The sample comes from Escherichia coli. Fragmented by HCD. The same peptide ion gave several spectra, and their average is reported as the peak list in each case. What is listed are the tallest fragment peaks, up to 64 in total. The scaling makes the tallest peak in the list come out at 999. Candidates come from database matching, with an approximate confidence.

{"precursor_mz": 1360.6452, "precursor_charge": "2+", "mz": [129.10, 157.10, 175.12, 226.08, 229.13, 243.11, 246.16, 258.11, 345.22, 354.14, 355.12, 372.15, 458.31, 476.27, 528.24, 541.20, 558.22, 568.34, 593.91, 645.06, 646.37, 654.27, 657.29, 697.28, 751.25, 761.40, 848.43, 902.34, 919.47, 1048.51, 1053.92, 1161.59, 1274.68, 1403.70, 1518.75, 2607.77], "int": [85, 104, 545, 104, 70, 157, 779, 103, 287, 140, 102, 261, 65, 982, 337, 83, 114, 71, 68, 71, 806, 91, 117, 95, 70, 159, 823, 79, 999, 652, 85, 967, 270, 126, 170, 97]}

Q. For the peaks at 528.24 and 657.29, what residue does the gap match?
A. The gap comes to 129.05. The residue that fits is glutamate (E), residue mass 129.04.

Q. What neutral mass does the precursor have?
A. M = (m/z − 1.00728) × 2 = 2719.276 Da.

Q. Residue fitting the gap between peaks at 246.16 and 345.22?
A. The step is 99.06; valine (V) has residue mass 99.07 and matches it.

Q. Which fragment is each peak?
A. 175.12 -> y1+ +R, 246.16 -> y2+ +A, 345.22 -> y3+ +V, 476.27 -> y4+ +M, 646.37 -> y6+ +GI, 761.40 -> y7+ +D, 848.43 -> y8+ +S, 919.47 -> y9+ +A, 1048.51 -> y10+ +E, 1161.59 -> y11+ +L, 1274.68 -> y12+ +I, 1518.75 -> y14+ +DE, 157.10 -> b1+ +[+43.0058]-I, 528.24 -> b4+ +ENQ, 657.29 -> b5+ +E, 229.13 -> y2-NH3+, 697.28 -> b6-NH3+, 129.10 -> a1+, 243.11 -> internal NQ, 258.11 -> internal QE, 354.14 -> internal ENQ-H2O, 372.15 -> internal ENQ

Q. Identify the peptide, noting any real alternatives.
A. [+43.0058]-IENQEGLNNFDEILEASDGIMVAR - confident

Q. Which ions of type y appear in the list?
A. y1, y2, y3, y4, y6, y7, y8, y9, y10, y11, y12 and y14.

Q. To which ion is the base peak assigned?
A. The peak at m/z 919.47 comes from y9+, that is, the last 9 residues (ASDGIMVAR), charge 1+.